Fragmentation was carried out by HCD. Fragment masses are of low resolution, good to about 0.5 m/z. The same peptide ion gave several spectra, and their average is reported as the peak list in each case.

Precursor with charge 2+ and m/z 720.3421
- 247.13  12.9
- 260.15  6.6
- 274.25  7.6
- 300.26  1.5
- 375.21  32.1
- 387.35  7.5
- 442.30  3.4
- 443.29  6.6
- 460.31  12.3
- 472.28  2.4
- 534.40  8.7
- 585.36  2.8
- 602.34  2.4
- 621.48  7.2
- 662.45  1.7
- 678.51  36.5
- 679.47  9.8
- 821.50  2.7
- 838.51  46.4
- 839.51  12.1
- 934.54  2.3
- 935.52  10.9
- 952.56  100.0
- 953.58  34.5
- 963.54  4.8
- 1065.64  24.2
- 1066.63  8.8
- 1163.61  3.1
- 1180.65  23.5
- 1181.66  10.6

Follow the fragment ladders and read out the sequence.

Precursor m/z 720.3421, charge 2+, neutral mass 1438.670 Da.

The y-ion series, read from the C-terminus, with a start of 19.018 (water plus a proton):
y2 274.25: +255.23 = a gap that may be R + V (this step gives no order)
y3 387.35: +113.10 = L/I
y4 534.40: +147.05 = F
y5 621.48: +87.08 = S
y6 678.51: +57.03 = G
y? 838.51: +160.00 = a gap that may be C + G (this step gives no order)
y? 952.56: +114.05 = N
y? 1065.64: +113.08 = L/I
y? 1180.65: +115.01 = D
Difference between MH+ and the last y ion: 259.03 = a gap that may be C + R, or K/Q + M (this step gives no order)

For the b series, read from the N-terminus and start from a proton (1.007):
b? 260.15: +259.14 = a gap that may be C + R, or K/Q + M (this step gives no order)
b? 375.21: +115.06 = D
b? 602.34: +227.13 = a gap that may be A + R, or K/Q + V, or L/I + N (this step gives no order)

So far the sequence reads {259.14}DLN{160.00}GSFL{255.23}, with masses in place of the unread parts. Each L may be isoleucine.

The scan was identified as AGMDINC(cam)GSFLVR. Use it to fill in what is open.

AGM weighs 259.099, for the gap of 259.14.
C(cam) weighs 160.031, for the gap of 160.00.
VR weighs 255.170, for the gap of 255.23.
Whole peptide: calculated 1438.670 Da, measured 1438.670.

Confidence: 0.99
Annotation: 274.25: y2 | 387.35: y3 | 534.40: y4 | 621.48: y5 | 678.51: y6 | 838.51: y7 | 952.56: y8 | 1065.64: y9 | 1180.65: y10 | 260.15: b3 | 375.21: b4 | 602.34: b6 | 821.50: y7-NH3 | 934.54: y8-H2O | 935.52: y8-NH3 | 1163.61: y10-NH3 | 585.36: b6-NH3 | 460.31: a5 | 679.47: y6 M+1 | 839.51: y7 M+1 | 953.58: y8 M+1 | 1066.63: y9 M+1 | 1181.66: y10 M+1